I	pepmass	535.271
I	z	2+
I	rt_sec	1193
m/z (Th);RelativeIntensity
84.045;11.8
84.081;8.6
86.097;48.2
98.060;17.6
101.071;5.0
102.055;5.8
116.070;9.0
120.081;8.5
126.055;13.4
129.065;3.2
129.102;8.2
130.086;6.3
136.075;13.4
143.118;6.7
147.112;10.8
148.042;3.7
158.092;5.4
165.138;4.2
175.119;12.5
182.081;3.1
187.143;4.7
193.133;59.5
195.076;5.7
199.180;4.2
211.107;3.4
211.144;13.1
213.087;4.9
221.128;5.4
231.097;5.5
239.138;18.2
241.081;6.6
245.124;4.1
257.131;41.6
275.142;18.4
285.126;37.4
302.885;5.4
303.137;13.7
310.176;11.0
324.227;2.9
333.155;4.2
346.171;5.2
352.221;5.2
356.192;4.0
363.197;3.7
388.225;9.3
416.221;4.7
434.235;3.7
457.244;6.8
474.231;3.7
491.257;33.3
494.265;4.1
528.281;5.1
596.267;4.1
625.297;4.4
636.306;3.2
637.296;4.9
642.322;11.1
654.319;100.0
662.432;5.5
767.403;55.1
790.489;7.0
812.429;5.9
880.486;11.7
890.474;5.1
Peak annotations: Imm-E-H2O (84.05); Imm-K-NH3 (84.08); Imm-L/I (86.10); Imm-E (102.06); Imm-F (120.08); y1-H2O (129.10); y1-NH3 (130.09); Imm-Y (136.08); y1 (147.11); a2 (275.14); b2-H2O (285.13); b2 (303.14); a3 (388.23); b3 (416.22); y4-NH3 (474.23); y4 (491.26); y5-NH3 (637.30); y5 (654.32); y6 (767.40)
Assignment: (+26)-EFIYAC(cam)LK - 0.80
Neutral mass: 1068.527 Da

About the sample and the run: organism=Mus musculus. Sample conditions: treatment: anti-MCCA antibody pull-down. The proteins had been digested by trypsin. These are HCD spectra acquired on Q Exactive.